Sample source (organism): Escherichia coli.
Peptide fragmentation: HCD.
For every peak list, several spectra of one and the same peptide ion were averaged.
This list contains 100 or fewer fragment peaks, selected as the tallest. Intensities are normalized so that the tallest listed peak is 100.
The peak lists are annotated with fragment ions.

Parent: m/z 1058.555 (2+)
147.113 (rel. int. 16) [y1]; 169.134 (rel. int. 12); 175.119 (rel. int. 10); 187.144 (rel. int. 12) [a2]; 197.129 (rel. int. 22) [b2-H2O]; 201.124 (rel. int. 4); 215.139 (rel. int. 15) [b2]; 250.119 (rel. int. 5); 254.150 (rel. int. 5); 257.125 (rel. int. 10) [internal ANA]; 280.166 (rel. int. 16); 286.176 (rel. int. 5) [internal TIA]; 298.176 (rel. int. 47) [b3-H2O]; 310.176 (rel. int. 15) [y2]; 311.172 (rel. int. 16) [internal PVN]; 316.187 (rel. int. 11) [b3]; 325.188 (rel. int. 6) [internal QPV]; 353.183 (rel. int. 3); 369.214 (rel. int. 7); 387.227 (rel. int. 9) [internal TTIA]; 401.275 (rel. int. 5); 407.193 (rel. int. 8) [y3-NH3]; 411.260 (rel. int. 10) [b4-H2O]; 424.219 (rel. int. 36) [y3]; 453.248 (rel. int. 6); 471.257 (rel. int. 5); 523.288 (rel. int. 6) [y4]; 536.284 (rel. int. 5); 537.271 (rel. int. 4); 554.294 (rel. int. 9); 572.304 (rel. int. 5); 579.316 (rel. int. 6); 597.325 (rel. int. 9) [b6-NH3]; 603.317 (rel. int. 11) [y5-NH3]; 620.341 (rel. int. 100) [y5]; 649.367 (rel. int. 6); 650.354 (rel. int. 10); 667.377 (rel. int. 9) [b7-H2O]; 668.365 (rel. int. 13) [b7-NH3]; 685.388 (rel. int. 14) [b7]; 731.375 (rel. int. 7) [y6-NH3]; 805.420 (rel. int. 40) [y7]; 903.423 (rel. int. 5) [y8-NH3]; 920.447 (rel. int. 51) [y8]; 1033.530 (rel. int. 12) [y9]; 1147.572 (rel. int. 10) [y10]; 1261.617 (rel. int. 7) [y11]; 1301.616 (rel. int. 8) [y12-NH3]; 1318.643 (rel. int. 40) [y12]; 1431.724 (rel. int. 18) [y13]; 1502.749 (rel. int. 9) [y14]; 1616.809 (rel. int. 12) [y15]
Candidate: LTTIANALGNNIN(+0.98)GQPVNYK, secure
Modifications: deamidation on N13
Molecular formula: C92H150N26O31
Calculated mass: 2115.0960 Da
Intensity explained: 83%
Cleavages seen: 16 of 19
Protein's organism: Escherichia coli